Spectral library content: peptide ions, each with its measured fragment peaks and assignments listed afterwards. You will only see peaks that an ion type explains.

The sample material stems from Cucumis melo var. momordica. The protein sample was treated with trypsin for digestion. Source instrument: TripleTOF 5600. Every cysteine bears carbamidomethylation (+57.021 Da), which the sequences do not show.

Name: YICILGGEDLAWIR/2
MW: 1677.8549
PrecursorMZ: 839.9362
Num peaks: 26
136.08 7 imm. Y
175.12 3 y1
249.16 21 a2
258.12 1 internal-AW
274.12 24 internal-IC
277.15 12 b2
288.21 3 y2
387.21 7 internal-ICI
437.19 51 b3
474.28 8 y3
500.26 2 y9-NH3 2+
522.28 5 a4
545.32 9 y4
550.27 19 b4
565.30 1 y10 2+
658.40 12 y5
663.35 5 b5
720.38 3 b6
773.44 6 y6
902.47 4 y7
959.49 15 y8
999.48 2 y9-NH3
1016.52 100 y9
1129.60 96 y10
1242.68 36 y11
1402.72 34 y12
P(correct): 0.99

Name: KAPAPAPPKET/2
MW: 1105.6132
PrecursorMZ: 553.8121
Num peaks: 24
141.10 4 internal-AP-CO
169.10 5 internal-AP
200.14 8 b2
231.10 8 y2-H2O
323.21 14 internal-PPK
368.23 13 b4
452.25 4 internal-PPKE
474.26 11 y4
489.76 4 y10 2+
491.29 5 internal-PAPPK
494.29 4 b10 2+
536.32 12 b6
545.31 5 precursor-NH3 2+
571.31 36 y5
633.37 6 b7
642.35 4 y6
730.42 6 b8
739.40 41 y7
810.44 7 y8
858.51 12 b9
889.48 4 y9-H2O
907.48 53 y9
978.53 11 y10
1106.62 100 precursor
P(correct): 0.99

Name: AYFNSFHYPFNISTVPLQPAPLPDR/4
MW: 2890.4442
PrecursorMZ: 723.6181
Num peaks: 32
101.07 5 imm. Q
120.08 12 imm. F
136.08 9 imm. Y
141.10 4 internal-PA-CO
169.10 3 internal-PA
175.12 7 y1
183.15 15 internal-PL-CO
207.11 12 a2
211.15 9 internal-PL
235.11 7 b2
299.17 2 y5 2+
339.20 20 internal-PLQ
370.17 3 y3-NH3
382.17 2 b3
387.20 8 y3
496.23 2 b4
507.29 2 internal-PLQPA
597.34 58 y5
668.37 6 y6
748.40 3 y7-NH3
765.42 100 y7
867.37 3 b7
876.45 4 y8-NH3
893.48 3 y8
1006.56 2 y9
1030.44 15 b8
1103.62 9 y10
1274.57 8 b10
1370.62 1 b11-H2O
1388.60 20 b11
1501.70 4 b12
1570.73 2 b13-H2O
P(correct): 0.99

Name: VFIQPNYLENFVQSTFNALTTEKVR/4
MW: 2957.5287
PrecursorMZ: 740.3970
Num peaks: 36
120.08 100 imm. F
136.08 36 imm. Y
219.15 52 a2
228.13 20 internal-VQ
234.12 17 internal-NF-CO
242.15 20 internal-IQ
247.14 53 b2
262.12 20 internal-NF
360.23 21 b3
375.17 39 internal-PNY
402.28 15 y3
516.29 15 y9 2+
531.32 13 y4
632.36 29 y5
699.38 37 b6
715.41 15 y6-H2O
716.39 15 y6-NH3
731.34 33 internal-PNYLEN
733.42 96 y6
846.50 83 y7
862.45 75 b7
917.54 37 y8
975.53 21 b8
992.51 14 y17 2+
1014.56 20 y9-NH3
1031.58 99 y9
1104.58 15 b9
1178.65 59 y10
1201.59 15 b10-NH3
1218.63 37 b10
1279.70 47 y11
1366.73 77 y12
1477.76 25 y13-NH3
1494.79 64 y13
1593.86 65 y14
1740.94 17 y15
P(correct): 0.90

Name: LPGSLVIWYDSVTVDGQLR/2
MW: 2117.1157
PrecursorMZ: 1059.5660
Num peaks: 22
136.07 24 imm. Y
355.20 9 b4
454.27 20 internal-PGSLV
468.29 8 b5
473.28 18 y4
539.35 14 a6
549.34 8 b6-H2O
567.34 42 b6
571.29 5 y5-NH3
652.45 9 a7
662.42 5 b7-H2O
680.44 24 b7
687.38 6 y6
788.43 9 y7
866.52 8 b8
974.53 23 y9
1029.59 5 b9
1089.56 18 y10
1252.62 36 y11
1438.69 100 y12
2005.01 6 y18
2118.12 44 precursor
P(correct): 0.99